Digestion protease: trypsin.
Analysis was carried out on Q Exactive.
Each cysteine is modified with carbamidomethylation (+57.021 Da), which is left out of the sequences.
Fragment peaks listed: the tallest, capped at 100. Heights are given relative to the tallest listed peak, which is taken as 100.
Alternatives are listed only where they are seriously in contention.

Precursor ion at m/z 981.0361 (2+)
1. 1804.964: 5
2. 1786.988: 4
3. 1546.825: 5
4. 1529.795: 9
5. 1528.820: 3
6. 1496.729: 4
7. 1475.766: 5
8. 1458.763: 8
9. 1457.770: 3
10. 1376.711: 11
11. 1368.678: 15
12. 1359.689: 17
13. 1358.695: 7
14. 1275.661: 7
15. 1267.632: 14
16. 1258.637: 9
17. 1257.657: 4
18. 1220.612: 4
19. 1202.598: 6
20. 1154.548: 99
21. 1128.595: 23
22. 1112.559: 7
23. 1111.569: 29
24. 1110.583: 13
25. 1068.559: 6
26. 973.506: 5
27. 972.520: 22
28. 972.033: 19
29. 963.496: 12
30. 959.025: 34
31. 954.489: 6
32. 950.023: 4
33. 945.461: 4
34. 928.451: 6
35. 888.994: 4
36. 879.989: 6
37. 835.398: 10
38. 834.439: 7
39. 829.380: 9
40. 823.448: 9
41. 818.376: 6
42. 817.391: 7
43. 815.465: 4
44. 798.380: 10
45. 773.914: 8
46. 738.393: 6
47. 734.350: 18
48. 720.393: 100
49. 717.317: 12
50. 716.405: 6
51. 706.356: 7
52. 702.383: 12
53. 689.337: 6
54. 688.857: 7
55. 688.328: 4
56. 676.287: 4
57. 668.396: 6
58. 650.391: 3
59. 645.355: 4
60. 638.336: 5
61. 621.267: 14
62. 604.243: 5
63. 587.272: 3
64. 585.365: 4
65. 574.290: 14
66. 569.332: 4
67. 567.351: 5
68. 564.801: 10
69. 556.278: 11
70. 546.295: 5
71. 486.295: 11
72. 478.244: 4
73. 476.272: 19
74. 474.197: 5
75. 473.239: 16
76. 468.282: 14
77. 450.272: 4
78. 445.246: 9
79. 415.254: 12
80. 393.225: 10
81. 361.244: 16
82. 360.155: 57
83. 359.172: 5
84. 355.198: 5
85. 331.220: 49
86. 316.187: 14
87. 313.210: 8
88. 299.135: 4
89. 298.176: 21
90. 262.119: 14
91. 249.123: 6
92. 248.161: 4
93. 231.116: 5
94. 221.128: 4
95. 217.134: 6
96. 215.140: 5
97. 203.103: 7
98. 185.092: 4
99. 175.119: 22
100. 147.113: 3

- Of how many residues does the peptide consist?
  19 residues in total.

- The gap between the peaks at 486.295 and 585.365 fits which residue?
  The gap amounts to 99.070; the matching residue is valine (V) at residue mass 99.068.

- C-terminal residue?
  R, arginine.

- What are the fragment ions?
  y1 +R 175.119
y2 +R 331.220
y11 1128.595
y11++ 564.801
y12 +F 1275.661
y12++ 638.336
y13 +T 1376.711
y13++ 688.857
y14 +V 1475.766
y14++ 738.393
y15 +A 1546.825
y15++ 773.914
y16++ +V 823.448
y17++ +I 879.989
b2 +TT 203.103
b3 +I 316.187
b4 +V 415.254
b5 +A 486.295
b6 +V 585.365
y2-H2O 313.210
y6-NH3 688.328
y11-H2O 1110.583
y11-NH3 1111.569
y12-H2O 1257.657
y12-NH3 1258.637
y13-H2O 1358.695
y13-NH3 1359.689
y14-H2O 1457.770
y14-NH3 1458.763
y15-H2O 1528.820
y15-NH3 1529.795
b2-H2O 185.092
b3-H2O 298.176
b5-H2O 468.282
b6-H2O 567.351
b7-H2O 668.396
b8-H2O 815.465
precursor-H2O++ 972.033
precursor-NH3++ 972.520
internal FPGG 359.172
internal VTFP 445.246

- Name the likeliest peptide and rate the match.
  TTIVAVTFPGGVIMAGDRR
Reliability: 0.99

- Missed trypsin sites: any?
  1: after R18.

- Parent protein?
  Proteasome subunit beta (prcB, Q0RLT7), residues 53 to 71.